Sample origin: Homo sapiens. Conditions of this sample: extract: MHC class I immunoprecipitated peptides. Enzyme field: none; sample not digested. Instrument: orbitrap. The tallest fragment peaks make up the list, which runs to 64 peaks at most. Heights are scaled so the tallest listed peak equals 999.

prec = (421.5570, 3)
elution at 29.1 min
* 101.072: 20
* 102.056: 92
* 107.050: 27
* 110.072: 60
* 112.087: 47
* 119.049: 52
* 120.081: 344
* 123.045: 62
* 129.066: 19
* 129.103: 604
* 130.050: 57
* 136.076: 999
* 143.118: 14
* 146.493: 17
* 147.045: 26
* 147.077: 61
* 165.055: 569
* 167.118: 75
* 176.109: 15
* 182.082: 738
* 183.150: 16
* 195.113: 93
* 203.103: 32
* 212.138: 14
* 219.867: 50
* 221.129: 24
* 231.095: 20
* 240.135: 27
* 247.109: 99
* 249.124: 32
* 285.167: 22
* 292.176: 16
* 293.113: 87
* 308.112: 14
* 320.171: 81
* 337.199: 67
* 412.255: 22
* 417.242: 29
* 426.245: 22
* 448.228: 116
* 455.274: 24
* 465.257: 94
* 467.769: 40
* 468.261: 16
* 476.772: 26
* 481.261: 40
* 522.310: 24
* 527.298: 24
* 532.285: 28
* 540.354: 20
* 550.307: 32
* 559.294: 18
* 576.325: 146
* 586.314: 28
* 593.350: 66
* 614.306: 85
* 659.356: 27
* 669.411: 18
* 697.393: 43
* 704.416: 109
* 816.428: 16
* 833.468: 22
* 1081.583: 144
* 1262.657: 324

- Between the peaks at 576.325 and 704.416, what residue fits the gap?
  A difference of 128.091 is observed; it matches lysine (K), residue mass 128.095.

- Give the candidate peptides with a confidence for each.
  RYQKKFTEY, confident

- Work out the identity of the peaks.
  101.07: imm Q
102.06: imm E
112.09: imm R-NH3
120.08: imm F
136.08: imm Y
182.08: y1
203.10: internal TE-CO
221.13: internal FT-CO
231.10: internal TE
249.12: internal FT
292.18: a2
293.11: y2-H2O
320.17: b2
417.24: b6-H2O^2
426.25: b6^2
448.23: b3
467.77: b7-H2O^2
468.26: b7-NH3^2
476.77: b7^2
532.29: b8-H2O^2
559.29: b4-NH3
576.33: b4
704.42: b5
833.47: b6-H2O
1081.58: b8
1262.66: parent

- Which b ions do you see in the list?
  b2, b3, b4, b5, b6, b7 and b8.

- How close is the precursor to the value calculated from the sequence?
  The error is +2.9 ppm relative to the theoretical m/z of 421.5558.

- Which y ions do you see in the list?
  y1.